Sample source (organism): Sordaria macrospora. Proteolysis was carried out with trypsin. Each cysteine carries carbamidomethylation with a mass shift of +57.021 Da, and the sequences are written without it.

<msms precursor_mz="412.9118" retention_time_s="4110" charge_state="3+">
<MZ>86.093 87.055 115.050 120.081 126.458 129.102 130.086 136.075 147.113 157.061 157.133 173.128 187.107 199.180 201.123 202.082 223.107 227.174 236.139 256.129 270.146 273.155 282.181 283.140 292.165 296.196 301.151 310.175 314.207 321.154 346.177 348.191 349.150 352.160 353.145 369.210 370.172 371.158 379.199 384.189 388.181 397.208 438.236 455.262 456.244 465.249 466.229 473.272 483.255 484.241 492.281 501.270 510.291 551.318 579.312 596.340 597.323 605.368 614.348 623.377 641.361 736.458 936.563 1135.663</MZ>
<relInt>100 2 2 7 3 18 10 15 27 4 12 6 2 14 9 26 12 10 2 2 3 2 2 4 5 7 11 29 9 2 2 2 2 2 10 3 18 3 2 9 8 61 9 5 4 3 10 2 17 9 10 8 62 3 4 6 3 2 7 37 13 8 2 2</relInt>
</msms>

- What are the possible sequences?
  SNVSLLLLSYK
Confidence in the match: near certain

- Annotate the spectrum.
  147.113 y1, 310.175 y2, 397.208 y3, 510.291 y4, 623.377 y5, 736.458 y6, 202.082 b2, 301.151 b3, 388.181 b4, 501.270 b5, 614.348 b6, 129.102 y1-H2O, 130.086 y1-NH3, 292.165 y2-H2O, 379.199 y3-H2O, 492.281 y4-H2O, 605.368 y5-H2O, 283.140 b3-H2O, 370.172 b4-H2O, 371.158 b4-NH3, 483.255 b5-H2O, 484.241 b5-NH3, 596.340 b6-H2O, 597.323 b6-NH3, 273.155 a3, 473.272 a5, 173.128 int SL-CO, 187.107 int VS, 199.180 int LL-CO, 201.123 int SL, 227.174 int LL, 296.196 int SLL-H2O, 314.207 int SLL, 87.055 imm N, 136.075 imm Y

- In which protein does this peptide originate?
  tyrosinase (SMACR_01459, A0A8S8ZTB1), residues 315 to 325.

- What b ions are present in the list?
  b2, b3, b4, b5 and b6.